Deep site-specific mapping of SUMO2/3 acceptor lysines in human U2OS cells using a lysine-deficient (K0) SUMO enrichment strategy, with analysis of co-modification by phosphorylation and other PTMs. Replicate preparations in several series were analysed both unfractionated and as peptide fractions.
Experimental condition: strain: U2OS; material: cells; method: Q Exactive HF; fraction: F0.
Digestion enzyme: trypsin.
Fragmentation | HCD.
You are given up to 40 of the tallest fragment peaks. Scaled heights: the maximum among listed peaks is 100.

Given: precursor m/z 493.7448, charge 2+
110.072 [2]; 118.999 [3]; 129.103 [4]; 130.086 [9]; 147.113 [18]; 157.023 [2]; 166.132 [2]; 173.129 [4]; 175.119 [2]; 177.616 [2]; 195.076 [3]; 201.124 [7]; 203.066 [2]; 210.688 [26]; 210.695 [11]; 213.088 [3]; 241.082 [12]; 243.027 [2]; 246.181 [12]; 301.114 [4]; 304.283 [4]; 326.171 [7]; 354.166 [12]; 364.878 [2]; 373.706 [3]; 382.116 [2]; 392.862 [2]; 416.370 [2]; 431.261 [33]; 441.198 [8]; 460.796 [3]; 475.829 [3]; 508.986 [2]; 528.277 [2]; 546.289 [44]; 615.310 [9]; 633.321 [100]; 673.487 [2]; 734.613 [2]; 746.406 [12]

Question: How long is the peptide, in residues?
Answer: 9 residues long.

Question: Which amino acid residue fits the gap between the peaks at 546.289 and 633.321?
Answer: gap=87.032; residue=serine (S); residue mass=87.032

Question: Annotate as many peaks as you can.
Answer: 147.113 -> y1 | 246.181 -> y2 | 431.261 -> y4 | 546.289 -> y5 | 633.321 -> y6 | 746.406 -> y7 | 373.706 -> y7^2+ | 241.082 -> b2 | 354.166 -> b3 | 441.198 -> b4 | 129.103 -> y1-H2O | 130.086 -> y1-NH3 | 528.277 -> y5-H2O | 615.310 -> y6-H2O | 213.088 -> a2 | 326.171 -> a3 | 173.129 -> int LS-CO | 201.124 -> int LS | 203.066 -> int SD | 301.114 -> int DGQ

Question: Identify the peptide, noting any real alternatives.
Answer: [Gln->pyro-Glu]-QELSDGQVK, probability 99%

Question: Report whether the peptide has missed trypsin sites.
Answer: No missed sites.

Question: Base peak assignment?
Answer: The signal at m/z 633.321 corresponds to y6, namely the last 6 residues (SDGQVK), charge 1+.

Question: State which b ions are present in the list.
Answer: b2, b3 and b4.

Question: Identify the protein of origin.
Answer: Zinc finger protein 507 (ZNF507, Q8TCN5), residues 572 to 580.